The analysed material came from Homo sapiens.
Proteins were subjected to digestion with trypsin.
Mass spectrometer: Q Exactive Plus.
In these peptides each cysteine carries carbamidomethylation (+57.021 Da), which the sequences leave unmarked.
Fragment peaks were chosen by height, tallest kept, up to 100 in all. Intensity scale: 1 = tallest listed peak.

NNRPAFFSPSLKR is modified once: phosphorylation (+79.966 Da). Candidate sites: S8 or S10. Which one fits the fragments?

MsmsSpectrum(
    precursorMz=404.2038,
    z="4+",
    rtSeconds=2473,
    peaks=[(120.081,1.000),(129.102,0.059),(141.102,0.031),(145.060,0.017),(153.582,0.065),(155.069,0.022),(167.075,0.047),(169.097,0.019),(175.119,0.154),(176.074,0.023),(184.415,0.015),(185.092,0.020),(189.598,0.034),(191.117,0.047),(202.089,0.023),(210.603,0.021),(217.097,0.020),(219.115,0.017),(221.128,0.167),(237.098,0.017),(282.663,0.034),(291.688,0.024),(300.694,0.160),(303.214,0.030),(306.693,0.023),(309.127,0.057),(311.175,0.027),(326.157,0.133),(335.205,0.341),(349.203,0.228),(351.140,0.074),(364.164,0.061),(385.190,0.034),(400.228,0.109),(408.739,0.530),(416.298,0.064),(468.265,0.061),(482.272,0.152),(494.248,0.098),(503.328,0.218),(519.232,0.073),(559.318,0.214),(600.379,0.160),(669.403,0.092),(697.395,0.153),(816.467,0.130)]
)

So it is S8: NNRPAFFS(+79.97)PSLKR. The evidence from y5++ at 300.694, y4 at 503.328 and y5 at 600.379 fits S8 and not S10.

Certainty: 99%
Ions assigned: Imm-F (120.081), int(PA-CO) (141.102), int(PA) (169.097), y1 (175.119), int(PS) (185.092), y5-H2O++ (291.688), y5++ (300.694), y2 (303.214), y6-H3PO4++ (335.205), b3 (385.190), y7-H3PO4++ (408.739), y3 (416.298), y8-H3PO4++ (482.272), y4 (503.328), y5 (600.379), y6-H3PO4 (669.403), y7-H3PO4 (816.467)